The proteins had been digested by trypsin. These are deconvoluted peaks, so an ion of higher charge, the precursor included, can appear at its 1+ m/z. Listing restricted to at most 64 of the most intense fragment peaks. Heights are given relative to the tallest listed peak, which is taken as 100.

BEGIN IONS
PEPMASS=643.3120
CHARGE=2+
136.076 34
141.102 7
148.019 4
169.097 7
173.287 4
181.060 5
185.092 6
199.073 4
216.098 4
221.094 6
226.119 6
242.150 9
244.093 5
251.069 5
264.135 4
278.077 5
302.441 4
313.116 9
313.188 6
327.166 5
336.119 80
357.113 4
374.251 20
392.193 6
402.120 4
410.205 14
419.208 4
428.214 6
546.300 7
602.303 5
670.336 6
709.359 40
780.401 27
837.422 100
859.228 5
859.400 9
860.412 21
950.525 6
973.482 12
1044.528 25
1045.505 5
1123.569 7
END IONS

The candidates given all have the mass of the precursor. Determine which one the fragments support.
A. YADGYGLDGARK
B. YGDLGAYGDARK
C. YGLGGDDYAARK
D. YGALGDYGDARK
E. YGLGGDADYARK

Candidate B.

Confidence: 0.99
Labelled peaks: y8 837.422; b3 336.119; y6 709.359; imm. Y 136.076; y7 780.401; y3 374.251; y8-H2O++ 410.205; int(LGA) 242.150; y5 546.300; b2 221.094; int(GDA) 244.093